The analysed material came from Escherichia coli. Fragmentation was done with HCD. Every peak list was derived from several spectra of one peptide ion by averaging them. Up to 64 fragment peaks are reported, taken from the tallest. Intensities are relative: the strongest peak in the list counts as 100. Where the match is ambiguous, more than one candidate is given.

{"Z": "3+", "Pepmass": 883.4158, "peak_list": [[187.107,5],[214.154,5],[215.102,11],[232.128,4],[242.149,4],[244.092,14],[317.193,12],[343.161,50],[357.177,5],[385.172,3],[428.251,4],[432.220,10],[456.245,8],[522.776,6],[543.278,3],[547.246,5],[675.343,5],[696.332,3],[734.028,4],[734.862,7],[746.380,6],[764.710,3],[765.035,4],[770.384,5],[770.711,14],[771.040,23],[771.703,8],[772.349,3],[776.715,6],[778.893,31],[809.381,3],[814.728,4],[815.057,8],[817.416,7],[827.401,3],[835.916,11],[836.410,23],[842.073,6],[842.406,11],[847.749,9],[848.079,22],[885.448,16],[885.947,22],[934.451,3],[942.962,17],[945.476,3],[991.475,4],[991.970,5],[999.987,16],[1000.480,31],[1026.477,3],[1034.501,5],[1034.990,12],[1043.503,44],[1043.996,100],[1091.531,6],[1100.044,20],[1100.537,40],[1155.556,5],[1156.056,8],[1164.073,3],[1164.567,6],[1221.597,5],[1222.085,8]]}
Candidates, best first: {"VDQLSNDVNAM[Oxidation]RS[Carbamyl]DVQAAKDDAAR": 0.99}
Monoisotopic mass: 2647.2256 Da
Bonds covered: 13 of 23
Source protein: Major outer membrane lipoprotein Lpp (lpp, P69776)
Position in protein: 41-64
Protein's organism: Escherichia coli
Residues the ladder does not order: V1-D2, N6-D7, V8-D14, A22-R24
Fragment matches:
| m/z | ion |
|---|---|
| 317.19 | y(3)+ |
| 432.22 | y(4)+ |
| 547.25 | y(5)+ |
| 675.34 | y(6)+ |
| 746.38 | y(7)+ |
| 817.42 | y(8)+ |
| 945.48 | y(9)+ |
| 522.78 | y(10)++ |
| 215.10 | b(2)+ |
| 343.16 | b(3)+ |
| 456.25 | b(4)+ |
| 543.28 | b(5)+ |
| 772.35 | b(7)+ |
| 187.11 | a(2)+ |
| 428.25 | a(4)+ |
| 357.18 | int. DQL |